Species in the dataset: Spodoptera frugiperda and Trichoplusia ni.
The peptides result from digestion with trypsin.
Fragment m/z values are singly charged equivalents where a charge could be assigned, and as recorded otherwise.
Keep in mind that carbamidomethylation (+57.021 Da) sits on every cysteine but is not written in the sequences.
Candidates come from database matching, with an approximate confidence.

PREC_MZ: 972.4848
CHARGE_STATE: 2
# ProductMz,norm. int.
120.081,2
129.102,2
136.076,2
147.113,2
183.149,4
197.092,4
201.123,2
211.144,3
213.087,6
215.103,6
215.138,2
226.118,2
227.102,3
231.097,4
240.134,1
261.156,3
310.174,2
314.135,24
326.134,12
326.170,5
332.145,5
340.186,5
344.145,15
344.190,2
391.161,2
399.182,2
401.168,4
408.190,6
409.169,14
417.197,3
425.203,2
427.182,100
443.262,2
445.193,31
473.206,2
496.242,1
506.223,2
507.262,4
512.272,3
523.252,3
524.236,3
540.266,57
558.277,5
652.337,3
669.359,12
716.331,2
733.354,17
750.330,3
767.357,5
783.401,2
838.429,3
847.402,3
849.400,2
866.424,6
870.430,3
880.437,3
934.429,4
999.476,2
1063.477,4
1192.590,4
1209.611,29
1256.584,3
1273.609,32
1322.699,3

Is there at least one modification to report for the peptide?
Yes (acetylation on the N-terminus and oxidation on M15).

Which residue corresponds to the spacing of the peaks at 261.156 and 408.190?
gap=147.034; residue=methionine (M) with oxidation; residue mass=147.035

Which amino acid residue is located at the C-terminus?
Residue: lysine (K).

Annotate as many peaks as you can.
129.102 y1-H2O, 147.113 y1, 183.149 internal-IP-CO, 197.092 b2-H2O, 211.144 internal-IP, 213.087 internal-TE-H2O, 215.103 b2, 215.138 internal-TL, 227.102 internal-PE, 231.097 internal-TE, 261.156 y2, 314.135 internal-TET-H2O, 326.134 b3-H2O, 326.170 internal-PEV, 332.145 internal-TET, 340.186 internal-PLE, 344.145 b3, 391.161 y3-NH3, 408.190 y3, 417.197 a4, 427.182 b4-H2O, 443.262 y4-CH4SO, 445.193 b4, 473.206 internal-PEVM(+15.99), 507.262 y4, 540.266 b5-H2O, 558.277 b5, 669.359 y6-CH4SO, 716.331 y6-NH3, 733.354 y6, 783.401 y7-CH4SO, 847.402 y7, 870.430 y8-CH4SO, 934.429 y8, 999.476 y9-CH4SO, 1063.477 y9, 1209.611 y11-CH4SO, 1256.584 y11-NH3, 1273.609 y11, 1322.699 y12-CH4SO

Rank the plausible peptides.
  (+42.01)-ATETLIPLESNPEVM(+15.99)NK (confident, 99%)

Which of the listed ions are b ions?
b2, b3, b4 and b5.

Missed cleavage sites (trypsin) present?
No.

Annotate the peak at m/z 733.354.
At m/z 733.354: y6, corresponding to the last 6 residues (PEVMNK), charge 1+.

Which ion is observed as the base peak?
mz=427.182; ion=b4-H2O; description=the first 4 residues (ATET), charge 1+ after loss of water